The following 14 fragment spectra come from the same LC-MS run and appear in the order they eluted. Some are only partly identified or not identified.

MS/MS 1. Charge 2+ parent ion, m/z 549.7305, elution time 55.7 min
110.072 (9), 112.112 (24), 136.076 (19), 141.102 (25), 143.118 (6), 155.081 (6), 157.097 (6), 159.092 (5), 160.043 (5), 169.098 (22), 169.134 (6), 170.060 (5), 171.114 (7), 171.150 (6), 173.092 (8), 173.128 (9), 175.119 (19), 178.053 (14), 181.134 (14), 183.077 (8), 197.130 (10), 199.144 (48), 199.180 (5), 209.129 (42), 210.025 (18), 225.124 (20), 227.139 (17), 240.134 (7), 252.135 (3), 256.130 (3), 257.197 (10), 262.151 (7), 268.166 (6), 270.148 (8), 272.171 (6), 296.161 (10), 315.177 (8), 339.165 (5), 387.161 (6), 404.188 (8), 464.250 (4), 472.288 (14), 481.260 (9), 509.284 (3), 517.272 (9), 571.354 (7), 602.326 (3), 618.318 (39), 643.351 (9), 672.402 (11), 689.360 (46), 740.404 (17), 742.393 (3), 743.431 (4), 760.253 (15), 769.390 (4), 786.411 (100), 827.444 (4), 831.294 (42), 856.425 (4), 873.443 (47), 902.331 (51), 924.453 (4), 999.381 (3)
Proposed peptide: no reliable match

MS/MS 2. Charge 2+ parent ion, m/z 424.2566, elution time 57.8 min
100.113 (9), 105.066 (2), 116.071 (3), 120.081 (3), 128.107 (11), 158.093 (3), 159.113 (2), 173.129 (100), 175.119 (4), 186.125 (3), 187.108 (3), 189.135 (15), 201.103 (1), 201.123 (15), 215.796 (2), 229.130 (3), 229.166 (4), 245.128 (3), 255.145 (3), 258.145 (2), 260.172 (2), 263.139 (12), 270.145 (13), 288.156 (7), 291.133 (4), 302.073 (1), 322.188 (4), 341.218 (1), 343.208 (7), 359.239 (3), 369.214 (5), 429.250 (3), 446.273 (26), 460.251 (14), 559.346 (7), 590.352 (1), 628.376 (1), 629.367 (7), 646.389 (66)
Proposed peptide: TVSLTGLR via the M+1 peak
Confidence: 95%
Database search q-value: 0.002 | From protein: Acetyl-CoA carboxylase, putative (IscW_ISCW021913, B7QAH9)
Peak assignments: {"175.12": "y1+", "446.27": "y4+", "646.39": "y6+", "201.12": "b2+", "288.16": "b3+", "158.09": "y1-NH3+", "429.25": "y4-NH3+", "628.38": "y6-H2O+", "629.37": "y6-NH3+", "270.15": "b3-H2O+", "173.13": "a2+", "159.11": "VS-CO internal", "187.11": "VS internal"}

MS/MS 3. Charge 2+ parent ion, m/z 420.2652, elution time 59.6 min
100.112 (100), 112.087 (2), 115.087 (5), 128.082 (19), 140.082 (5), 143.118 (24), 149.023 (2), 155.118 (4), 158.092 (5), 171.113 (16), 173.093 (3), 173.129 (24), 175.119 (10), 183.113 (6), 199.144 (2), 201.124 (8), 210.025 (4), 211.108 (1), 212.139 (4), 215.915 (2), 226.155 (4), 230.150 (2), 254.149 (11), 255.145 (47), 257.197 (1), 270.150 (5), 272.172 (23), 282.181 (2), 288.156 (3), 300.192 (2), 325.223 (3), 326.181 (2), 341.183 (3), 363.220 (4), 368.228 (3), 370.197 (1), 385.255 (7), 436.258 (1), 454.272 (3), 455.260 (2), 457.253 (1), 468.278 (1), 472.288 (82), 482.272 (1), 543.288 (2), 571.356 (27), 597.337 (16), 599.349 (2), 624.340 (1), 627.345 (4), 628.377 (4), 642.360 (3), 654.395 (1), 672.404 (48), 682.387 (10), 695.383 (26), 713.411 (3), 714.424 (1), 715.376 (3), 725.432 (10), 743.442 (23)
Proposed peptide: LKDPLPR via the M+1 peak
Confidence: 70%
Peak assignments: {"175.12": "y1+", "272.17": "y2+", "385.26": "y3+", "597.34": "y5+", "725.43": "y6+", "363.22": "y6++", "158.09": "y1-NH3+", "255.15": "y2-NH3+", "368.23": "y3-NH3+", "436.26": "b4-H2O+", "341.18": "KDP internal", "112.09": "immonium R-NH3"}

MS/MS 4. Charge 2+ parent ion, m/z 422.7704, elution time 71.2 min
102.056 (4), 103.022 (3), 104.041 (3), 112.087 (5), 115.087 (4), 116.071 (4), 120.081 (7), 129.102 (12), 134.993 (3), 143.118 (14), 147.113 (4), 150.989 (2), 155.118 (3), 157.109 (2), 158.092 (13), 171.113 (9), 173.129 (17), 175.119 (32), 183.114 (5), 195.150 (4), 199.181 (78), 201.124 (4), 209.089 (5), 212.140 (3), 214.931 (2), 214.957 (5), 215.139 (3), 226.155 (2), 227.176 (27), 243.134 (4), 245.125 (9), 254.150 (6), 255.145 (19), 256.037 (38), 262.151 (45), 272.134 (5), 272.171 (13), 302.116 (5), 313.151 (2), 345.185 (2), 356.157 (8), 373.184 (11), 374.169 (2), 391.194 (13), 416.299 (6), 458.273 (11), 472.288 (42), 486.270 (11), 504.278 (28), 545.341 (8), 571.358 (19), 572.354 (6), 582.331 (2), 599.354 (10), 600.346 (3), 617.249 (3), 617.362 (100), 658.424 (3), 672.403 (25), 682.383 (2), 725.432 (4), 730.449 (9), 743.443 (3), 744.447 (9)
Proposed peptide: unassigned

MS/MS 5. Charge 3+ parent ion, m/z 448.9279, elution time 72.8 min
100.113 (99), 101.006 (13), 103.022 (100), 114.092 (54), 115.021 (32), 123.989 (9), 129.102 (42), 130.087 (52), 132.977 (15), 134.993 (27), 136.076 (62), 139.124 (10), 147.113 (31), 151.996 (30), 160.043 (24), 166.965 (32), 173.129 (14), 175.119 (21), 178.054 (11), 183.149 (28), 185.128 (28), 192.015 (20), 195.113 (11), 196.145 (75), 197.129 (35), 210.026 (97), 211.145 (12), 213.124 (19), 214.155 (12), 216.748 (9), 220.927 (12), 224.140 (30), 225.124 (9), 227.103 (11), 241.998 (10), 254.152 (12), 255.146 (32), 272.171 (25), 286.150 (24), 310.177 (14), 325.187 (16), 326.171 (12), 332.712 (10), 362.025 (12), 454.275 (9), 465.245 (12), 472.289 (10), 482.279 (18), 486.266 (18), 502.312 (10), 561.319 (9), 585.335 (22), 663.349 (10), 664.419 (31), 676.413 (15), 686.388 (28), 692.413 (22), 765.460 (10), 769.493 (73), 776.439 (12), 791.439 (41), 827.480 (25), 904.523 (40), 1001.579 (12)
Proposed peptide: QLTPLDRPLYK via the M+1 peak
Confidence: 99%
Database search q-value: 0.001
Peak assignments: {"147.11": "y1+", "310.18": "y2+", "676.41": "y5+", "791.44": "y6+", "904.52": "y7+", "1001.58": "y8+", "129.10": "y1-H2O+", "130.09": "y1-NH3+", "224.14": "b2-H2O+", "225.12": "b2-NH3+", "325.19": "b3-H2O+", "326.17": "b3-NH3+", "214.16": "a2+", "692.41": "PLDRPL internal", "136.08": "immonium Y"}

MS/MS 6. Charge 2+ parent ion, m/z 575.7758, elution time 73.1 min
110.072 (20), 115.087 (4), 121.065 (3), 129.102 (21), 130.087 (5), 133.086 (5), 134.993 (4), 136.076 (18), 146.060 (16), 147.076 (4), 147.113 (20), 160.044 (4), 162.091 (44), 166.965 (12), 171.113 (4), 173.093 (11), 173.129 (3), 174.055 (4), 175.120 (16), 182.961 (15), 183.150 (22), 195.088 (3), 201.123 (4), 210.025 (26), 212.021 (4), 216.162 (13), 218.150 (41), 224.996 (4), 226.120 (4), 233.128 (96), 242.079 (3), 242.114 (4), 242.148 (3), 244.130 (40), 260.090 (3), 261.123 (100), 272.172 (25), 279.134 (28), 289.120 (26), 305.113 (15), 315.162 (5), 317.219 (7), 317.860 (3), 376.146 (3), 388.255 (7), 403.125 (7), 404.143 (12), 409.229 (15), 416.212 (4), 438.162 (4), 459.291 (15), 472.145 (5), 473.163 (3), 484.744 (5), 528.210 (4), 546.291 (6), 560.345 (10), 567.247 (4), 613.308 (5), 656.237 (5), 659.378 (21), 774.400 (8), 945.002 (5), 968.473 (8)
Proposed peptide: NSSSDSLGTGPK via the M+1 peak
Confidence: 25%
Runners-up: LSMADSQAEAK (prob. 5%)
Another sequence also explains some of the peaks.
Peak assignments for the leading candidate: {"147.11": "y1+", "659.38": "y7+", "774.40": "y8+", "289.12": "b3+", "376.15": "b4+", "129.10": "y1-H2O+", "130.09": "y1-NH3+", "473.16": "b5-H2O+", "261.12": "a3+"}

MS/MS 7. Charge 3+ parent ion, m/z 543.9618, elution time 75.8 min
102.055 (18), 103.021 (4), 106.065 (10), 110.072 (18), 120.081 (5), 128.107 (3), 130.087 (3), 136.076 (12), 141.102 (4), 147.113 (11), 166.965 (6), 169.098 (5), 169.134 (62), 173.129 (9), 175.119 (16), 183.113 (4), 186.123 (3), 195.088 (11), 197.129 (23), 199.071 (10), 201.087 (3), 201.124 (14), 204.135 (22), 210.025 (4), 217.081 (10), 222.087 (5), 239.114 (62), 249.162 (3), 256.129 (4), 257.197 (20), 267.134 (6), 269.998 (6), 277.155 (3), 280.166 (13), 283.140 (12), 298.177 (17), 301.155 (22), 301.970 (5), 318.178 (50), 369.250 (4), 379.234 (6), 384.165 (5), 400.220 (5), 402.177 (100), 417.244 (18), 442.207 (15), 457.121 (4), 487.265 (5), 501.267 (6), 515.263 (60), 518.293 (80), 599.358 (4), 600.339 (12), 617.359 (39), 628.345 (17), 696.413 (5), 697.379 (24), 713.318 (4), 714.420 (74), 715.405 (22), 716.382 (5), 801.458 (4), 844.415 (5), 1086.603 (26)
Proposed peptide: THYLISEAPVTVNGK via the M+1 peak
Confidence: 99%
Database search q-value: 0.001
Peak assignments: {"147.11": "y1+", "204.14": "y2+", "318.18": "y3+", "417.24": "y4+", "518.29": "y5+", "617.36": "y6+", "714.42": "y7+", "501.27": "y10++", "239.11": "b2+", "402.18": "b3+", "515.26": "b4+", "628.35": "b5+", "844.42": "b7+", "130.09": "y1-NH3+", "186.12": "y2-H2O+", "400.22": "y4-NH3+", "599.36": "y6-H2O+", "600.34": "y6-NH3+", "384.17": "b3-H2O+", "487.27": "a4+", "141.10": "AP-CO internal", "169.10": "AP internal", "169.13": "PV-CO internal", "173.13": "IS-CO internal", "183.11": "IS-H2O internal", "197.13": "PV internal", "199.07": "SE-H2O internal", "201.09": "EA internal", "201.12": "IS internal", "217.08": "SE internal", "249.16": "YL-CO internal", "277.16": "YL internal", "280.17": "PVT-H2O internal", "298.18": "PVT internal", "102.06": "immonium E", "110.07": "immonium H", "136.08": "immonium Y"}

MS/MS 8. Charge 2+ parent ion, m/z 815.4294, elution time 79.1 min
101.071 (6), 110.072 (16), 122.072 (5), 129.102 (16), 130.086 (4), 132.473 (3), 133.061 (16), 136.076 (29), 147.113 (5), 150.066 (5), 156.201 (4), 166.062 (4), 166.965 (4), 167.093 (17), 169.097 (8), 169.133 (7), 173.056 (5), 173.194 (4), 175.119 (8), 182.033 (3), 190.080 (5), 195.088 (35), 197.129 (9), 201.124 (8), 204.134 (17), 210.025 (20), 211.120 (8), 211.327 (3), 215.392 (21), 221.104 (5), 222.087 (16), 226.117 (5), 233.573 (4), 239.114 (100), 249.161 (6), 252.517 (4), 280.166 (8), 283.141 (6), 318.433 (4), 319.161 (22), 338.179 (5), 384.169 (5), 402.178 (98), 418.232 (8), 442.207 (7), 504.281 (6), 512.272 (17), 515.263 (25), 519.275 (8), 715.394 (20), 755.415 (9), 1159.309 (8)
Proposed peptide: THYLISEAPVTVN[+0.9840]GK
Confidence: 99%
Error: +2.0 ppm | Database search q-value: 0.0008
Peak assignments: {"147.11": "y1+", "204.13": "y2+", "319.16": "y3+", "418.23": "y4+", "519.28": "y5+", "715.39": "y7+", "239.11": "b2+", "402.18": "b3+", "515.26": "b4+", "129.10": "y1-H2O+", "130.09": "y1-NH3+", "221.10": "b2-H2O+", "384.17": "b3-H2O+", "211.12": "a2+", "169.10": "AP internal", "169.13": "PV-CO internal", "173.06": "N[+0.9840]G internal", "197.13": "PV internal", "201.12": "IS internal", "512.27": "PVTVN[+0.9840] internal", "110.07": "immonium H", "136.08": "immonium Y"}

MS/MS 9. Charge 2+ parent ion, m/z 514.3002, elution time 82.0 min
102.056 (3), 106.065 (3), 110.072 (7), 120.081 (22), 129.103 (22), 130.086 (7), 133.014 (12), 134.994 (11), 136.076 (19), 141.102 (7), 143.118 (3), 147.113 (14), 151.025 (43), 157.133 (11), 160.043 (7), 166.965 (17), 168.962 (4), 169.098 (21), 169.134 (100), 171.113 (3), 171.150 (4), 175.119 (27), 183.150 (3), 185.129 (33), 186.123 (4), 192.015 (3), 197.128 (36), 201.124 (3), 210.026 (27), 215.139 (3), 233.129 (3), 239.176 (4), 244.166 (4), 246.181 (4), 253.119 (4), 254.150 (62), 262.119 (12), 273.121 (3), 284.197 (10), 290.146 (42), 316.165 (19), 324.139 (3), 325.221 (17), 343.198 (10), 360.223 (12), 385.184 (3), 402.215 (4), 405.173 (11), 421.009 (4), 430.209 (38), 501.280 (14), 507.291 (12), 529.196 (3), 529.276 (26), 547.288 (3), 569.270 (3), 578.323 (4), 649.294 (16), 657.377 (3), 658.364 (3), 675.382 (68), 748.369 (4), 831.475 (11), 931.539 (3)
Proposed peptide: PVGVPAFNVK
Confidence: 99%
Error: -0.4 ppm | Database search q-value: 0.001
Peak assignments: {"147.11": "y1+", "246.18": "y2+", "360.22": "y3+", "507.29": "y4+", "675.38": "y6+", "831.48": "y8+", "197.13": "b2+", "254.15": "b3+", "129.10": "y1-H2O+", "130.09": "y1-NH3+", "343.20": "y3-NH3+", "169.13": "a2+", "316.17": "PAF internal", "430.21": "PAFN internal", "529.28": "PAFNV internal", "120.08": "immonium F"}

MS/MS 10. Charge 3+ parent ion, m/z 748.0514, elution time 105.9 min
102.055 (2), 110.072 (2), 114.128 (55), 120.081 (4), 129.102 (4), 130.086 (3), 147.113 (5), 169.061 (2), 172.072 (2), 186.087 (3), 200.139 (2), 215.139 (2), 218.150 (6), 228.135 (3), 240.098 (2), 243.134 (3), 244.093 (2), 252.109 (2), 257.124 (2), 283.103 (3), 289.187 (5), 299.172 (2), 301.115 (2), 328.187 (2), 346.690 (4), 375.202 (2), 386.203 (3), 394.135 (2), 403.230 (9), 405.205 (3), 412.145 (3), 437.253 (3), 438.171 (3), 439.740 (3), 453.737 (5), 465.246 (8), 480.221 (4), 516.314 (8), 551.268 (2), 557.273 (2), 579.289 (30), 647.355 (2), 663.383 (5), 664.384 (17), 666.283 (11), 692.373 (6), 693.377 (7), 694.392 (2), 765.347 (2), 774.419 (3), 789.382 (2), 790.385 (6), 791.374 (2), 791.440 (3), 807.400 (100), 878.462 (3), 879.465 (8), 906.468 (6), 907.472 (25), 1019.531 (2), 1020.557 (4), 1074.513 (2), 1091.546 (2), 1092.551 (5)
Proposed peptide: no reliable match

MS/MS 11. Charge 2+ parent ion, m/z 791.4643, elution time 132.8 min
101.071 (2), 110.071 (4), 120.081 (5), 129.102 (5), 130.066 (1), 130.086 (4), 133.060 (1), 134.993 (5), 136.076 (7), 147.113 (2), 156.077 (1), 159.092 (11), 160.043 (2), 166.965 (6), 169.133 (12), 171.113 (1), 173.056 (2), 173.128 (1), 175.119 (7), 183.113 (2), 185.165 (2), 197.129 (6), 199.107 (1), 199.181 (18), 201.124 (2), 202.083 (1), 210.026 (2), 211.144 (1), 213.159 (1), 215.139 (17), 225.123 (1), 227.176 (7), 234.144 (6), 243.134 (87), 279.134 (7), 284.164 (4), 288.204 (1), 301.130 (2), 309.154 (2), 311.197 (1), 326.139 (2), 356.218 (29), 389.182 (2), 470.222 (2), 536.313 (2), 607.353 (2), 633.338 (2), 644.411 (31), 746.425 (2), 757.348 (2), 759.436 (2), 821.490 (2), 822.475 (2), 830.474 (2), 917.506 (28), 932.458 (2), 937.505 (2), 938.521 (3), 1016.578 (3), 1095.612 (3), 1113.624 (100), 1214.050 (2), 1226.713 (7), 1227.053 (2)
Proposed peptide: VE[+14.0157]LLPVSADSGLVLR
Confidence: 90%
Error: +0.2 ppm | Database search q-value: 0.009
Peak assignments: {"175.12": "y1+", "288.20": "y2+", "644.41": "y6+", "759.44": "y7+", "830.47": "y8+", "917.51": "y9+", "1016.58": "y10+", "1113.62": "y11+", "1226.71": "y12+", "243.13": "b2+", "356.22": "b3+", "938.52": "b9+", "1095.61": "y11-H2O+", "225.12": "b2-H2O+", "215.14": "a2+", "169.13": "PV-CO internal", "171.11": "GL internal", "185.17": "LV-CO internal", "197.13": "PV internal", "199.18": "LL-CO internal", "211.14": "LP internal", "213.16": "LV internal", "227.18": "LL internal", "470.22": "PVSAD internal"}

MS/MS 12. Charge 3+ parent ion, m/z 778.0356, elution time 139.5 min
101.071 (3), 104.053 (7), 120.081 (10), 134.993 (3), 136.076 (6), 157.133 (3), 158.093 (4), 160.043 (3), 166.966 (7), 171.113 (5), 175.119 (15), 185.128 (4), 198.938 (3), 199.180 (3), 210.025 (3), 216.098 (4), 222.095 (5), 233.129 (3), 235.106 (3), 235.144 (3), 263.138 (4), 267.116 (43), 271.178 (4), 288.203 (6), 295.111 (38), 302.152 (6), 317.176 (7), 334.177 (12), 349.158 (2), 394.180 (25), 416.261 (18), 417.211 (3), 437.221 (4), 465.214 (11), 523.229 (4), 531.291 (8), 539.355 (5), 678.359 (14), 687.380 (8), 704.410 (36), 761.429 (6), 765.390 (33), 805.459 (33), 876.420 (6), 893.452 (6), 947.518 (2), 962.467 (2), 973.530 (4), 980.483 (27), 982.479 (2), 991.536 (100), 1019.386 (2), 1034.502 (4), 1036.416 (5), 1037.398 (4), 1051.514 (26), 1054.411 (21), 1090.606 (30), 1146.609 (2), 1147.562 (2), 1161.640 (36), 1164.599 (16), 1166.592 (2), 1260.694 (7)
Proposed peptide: MGTDESTFNAILASQSFDQLR via the M+1 peak
Confidence: 99%
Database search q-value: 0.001 | From protein: Annexin (A0A4D5S1V7)
Peak assignments: {"175.12": "y1+", "288.20": "y2+", "416.26": "y3+", "531.29": "y4+", "678.36": "y5+", "765.39": "y6+", "893.45": "y7+", "980.48": "y8+", "1051.51": "y9+", "1164.60": "y10+", "1054.41": "b10+", "158.09": "y1-NH3+", "271.18": "y2-NH3+", "876.42": "y7-NH3+", "962.47": "y8-H2O+", "1034.50": "y9-NH3+", "1147.56": "y10-NH3+", "1036.42": "b10-H2O+", "1037.40": "b10-NH3+", "101.07": "immonium Q", "104.05": "immonium M", "120.08": "immonium F"}

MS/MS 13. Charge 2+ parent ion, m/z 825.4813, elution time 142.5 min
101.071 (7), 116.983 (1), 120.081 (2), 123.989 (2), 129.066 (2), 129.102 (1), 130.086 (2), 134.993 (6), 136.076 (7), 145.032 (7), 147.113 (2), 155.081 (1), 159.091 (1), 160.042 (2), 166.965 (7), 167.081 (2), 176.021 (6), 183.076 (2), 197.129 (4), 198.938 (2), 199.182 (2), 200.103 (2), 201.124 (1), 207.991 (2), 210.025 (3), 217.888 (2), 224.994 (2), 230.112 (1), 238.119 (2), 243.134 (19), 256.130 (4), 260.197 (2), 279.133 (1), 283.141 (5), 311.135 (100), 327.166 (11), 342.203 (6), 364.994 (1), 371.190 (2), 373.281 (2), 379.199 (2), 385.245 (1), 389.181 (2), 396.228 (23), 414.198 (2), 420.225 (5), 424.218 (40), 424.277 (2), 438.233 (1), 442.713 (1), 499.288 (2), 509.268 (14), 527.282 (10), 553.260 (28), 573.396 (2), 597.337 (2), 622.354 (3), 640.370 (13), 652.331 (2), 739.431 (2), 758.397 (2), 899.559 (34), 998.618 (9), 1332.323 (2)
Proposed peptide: QAQ[-17.0265]IEVVPSAASLIIK
Confidence: 35%
Peak assignments: {"147.11": "y1+", "260.20": "y2+", "373.28": "y3+", "573.40": "y5+", "899.56": "y9+", "998.62": "y10+", "200.10": "b2+", "311.14": "b3+", "424.22": "b4+", "553.26": "b5+", "652.33": "b6+", "129.10": "y1-H2O+", "130.09": "y1-NH3+", "183.08": "b2-NH3+", "101.07": "a1+", "283.14": "a3+", "197.13": "VP internal", "201.12": "SL internal", "230.11": "SAA internal", "238.12": "PSA-H2O internal", "243.13": "IE internal", "256.13": "PSA internal", "327.17": "PSAA internal", "342.20": "IEV internal", "385.25": "ASLI internal", "414.20": "PSAAS internal", "527.28": "PSAASL internal"}

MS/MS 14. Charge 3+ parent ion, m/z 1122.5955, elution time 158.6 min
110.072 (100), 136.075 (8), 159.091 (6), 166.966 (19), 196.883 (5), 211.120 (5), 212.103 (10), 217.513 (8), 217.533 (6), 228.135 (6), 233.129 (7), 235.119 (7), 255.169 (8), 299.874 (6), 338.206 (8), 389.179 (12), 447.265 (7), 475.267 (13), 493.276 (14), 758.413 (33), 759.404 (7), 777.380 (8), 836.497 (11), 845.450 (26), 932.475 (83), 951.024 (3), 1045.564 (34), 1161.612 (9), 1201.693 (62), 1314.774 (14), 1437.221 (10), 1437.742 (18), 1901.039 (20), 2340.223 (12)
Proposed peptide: [+28.0313]-IITHPNFNGNTLDNDIMLIK[+28.0313]LSSPATLNSR
Confidence: 40%
Peak assignments: {"758.41": "y7+", "845.45": "y8+", "932.48": "y9+", "1045.56": "y10+", "1201.69": "y11+", "1314.77": "y12+", "836.50": "y15++", "1901.04": "y17+", "951.02": "y17++", "1437.22": "y26++", "212.10": "PN internal", "228.14": "LN internal", "235.12": "HP internal", "110.07": "immonium H"}

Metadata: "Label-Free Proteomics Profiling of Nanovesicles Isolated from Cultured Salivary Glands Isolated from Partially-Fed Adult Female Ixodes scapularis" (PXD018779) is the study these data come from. The sample material stems from Ixodes scapularis. Cleavage enzyme: trypsin. MS instrument: Q Exactive HF.